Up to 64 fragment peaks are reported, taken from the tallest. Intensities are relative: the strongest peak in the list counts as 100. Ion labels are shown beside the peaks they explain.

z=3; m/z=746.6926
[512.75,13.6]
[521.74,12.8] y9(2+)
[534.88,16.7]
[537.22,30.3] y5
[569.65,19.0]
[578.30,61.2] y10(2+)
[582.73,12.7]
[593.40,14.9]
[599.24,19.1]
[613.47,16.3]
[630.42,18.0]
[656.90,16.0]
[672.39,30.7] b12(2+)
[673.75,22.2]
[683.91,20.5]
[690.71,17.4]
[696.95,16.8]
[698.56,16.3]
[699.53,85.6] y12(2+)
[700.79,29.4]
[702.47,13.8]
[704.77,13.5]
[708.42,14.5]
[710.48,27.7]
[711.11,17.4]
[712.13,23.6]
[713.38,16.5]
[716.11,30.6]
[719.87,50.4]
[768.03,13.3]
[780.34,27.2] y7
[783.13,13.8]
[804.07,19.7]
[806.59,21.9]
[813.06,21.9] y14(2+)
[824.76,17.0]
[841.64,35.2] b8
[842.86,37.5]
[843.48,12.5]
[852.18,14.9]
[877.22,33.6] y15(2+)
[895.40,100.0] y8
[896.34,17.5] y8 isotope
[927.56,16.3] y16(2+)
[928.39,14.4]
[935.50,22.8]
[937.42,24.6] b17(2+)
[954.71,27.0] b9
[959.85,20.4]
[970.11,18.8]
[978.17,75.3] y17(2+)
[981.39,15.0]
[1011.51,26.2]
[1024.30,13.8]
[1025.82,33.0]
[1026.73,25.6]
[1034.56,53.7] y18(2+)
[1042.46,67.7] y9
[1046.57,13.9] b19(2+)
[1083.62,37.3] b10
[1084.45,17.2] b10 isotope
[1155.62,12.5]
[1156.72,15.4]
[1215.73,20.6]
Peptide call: AVLTTQQVLEIM(+15.99)DNEDGM(+15.99)AK 99%
Mods: oxidation on M12 and oxidation on M18; Share of listed intensity explained: 48%; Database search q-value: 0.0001; Source protein: hexokinase (HK3, A0A8V0Y5M6); Species: Gallus gallus; Observed mass: 2237.056 Da

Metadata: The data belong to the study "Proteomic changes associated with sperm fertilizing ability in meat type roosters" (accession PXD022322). Sampled organism(s): Gallus gallus. Enzyme used for proteolysis: trypsin. Mass spectrometer: LTQ Orbitrap Velos. Fragment tolerance: 0.5 m/z.